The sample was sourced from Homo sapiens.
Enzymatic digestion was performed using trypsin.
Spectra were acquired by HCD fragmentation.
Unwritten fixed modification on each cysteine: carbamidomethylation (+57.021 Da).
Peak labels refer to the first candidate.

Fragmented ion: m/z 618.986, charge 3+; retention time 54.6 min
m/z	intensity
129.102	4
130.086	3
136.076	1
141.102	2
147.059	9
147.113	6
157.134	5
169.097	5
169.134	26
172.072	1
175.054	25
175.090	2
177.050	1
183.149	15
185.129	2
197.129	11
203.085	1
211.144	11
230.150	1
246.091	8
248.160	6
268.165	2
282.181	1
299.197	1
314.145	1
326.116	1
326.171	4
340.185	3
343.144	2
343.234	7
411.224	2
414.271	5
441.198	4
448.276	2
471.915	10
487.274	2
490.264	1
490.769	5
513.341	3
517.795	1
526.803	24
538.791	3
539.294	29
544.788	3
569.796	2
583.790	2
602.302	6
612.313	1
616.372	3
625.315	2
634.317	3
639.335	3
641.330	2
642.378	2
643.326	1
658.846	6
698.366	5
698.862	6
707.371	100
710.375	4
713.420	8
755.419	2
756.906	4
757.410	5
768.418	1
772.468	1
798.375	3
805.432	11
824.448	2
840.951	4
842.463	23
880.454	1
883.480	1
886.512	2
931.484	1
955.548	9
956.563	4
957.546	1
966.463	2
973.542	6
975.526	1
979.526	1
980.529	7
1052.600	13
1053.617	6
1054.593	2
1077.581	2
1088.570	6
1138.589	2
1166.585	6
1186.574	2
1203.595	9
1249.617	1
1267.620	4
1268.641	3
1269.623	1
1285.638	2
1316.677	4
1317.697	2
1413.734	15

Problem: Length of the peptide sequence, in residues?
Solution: The peptide is 17 residues long.

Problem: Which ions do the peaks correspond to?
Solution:
147.113: y1 +K
248.160: y2 +T
448.276: y4 +SL
616.372: y6 +PA
772.468: y7 +R
886.512: y8 +N
973.542: y9 +S
487.274: y9^2+
1088.570: y10 +D
544.788: y10^2+
1203.595: y11 +D
602.302: y11^2+
1316.677: y12 +L
658.846: y12^2+
1413.734: y13 +P
707.371: y13^2+
756.906: y14^2+ +V
805.432: y15^2+ +P
840.951: y16^2+ +A
175.054: b1 +(+43.01)-M
246.091: b2 +A
343.144: b3 +P
129.102: y1-H2O
130.086: y1-NH3
230.150: y2-H2O
343.234: y3-H2O
1186.574: y11-NH3
698.366: y13-H2O^2+
698.862: y13-NH3^2+
147.059: a1
141.102: internal AP-CO
169.097: internal AP
169.134: internal PV-CO
183.149: internal PL-CO
197.129: internal PV
211.144: internal PL
268.165: internal APV
326.171: internal PLD
441.198: internal PLDD
757.410: y14^2+ isotope

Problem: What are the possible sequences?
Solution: (+43.01)-MAPVPLDDSNRPASLTK
Match confidence: 99%
Alternative assignments: -

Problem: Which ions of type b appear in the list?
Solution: b1, b2 and b3.

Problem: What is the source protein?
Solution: Bcl-2-associated transcription factor 1 (BCLAF1, Q9NYF8), residues 551 to 567.